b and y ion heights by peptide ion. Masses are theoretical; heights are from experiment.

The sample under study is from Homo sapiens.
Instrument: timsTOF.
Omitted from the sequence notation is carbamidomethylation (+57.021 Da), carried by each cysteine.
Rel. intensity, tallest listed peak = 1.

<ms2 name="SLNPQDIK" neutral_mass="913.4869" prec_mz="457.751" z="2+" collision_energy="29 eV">
<Mz>412.219 503.282 260.197 827.462 600.335 655.305 315.166 375.224 540.278 768.389</Mz>
<y>1.00 0.52 0.41 0.34 0.34 0.34 0.28 0.20 0.19 0.17</y>
<label>"b4" "y4" "y2" "y7" "y5" "b6" "b3" "y3" "b5" "b7"</label>
</ms2>

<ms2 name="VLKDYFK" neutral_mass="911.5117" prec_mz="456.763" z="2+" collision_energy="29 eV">
<Mz>572.271 700.366 619.345 456.282 213.160 813.451 457.245 294.181</Mz>
<y>1.00 0.83 0.69 0.62 0.57 0.55 0.42 0.35</y>
<label>"y4" "y5" "b5" "b4" "b2" "y6" "y3" "y2"</label>
</ms2>

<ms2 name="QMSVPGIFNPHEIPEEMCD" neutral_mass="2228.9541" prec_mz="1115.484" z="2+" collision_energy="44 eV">
<Mz>780.254 446.207 347.138 294.075 543.260 425.116 683.201 893.338 1256.492 1517.604 554.159 1159.439 260.106 860.433 974.476 1370.535 1676.810 713.365</Mz>
<y>1.00 0.67 0.53 0.46 0.45 0.36 0.33 0.31 0.29 0.29 0.26 0.25 0.23 0.22 0.21 0.20 0.20 0.20</y>
<label>"y6" "b4" "b3" "y2" "b5" "y3" "y5" "y7" "y10" "y12" "y4" "y9" "b2" "b8" "b9" "y11" "b15" "b7"</label>
</ms2>

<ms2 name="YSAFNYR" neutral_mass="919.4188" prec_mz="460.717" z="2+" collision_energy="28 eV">
<Mz>757.363 670.331 583.251 452.225 599.294</Mz>
<y>1.00 0.47 0.40 0.35 0.28</y>
<label>"y6" "y5" "b5" "y3" "y4"</label>
</ms2>

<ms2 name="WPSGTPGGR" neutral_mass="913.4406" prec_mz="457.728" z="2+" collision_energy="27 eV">
<Mz>728.369 544.284 232.140 386.215 631.316 371.171 289.162 487.262</Mz>
<y>1.00 0.67 0.47 0.42 0.37 0.33 0.17 0.16</y>
<label>"y8" "y6" "y2" "y4" "y7" "b3" "y3" "y5"</label>
</ms2>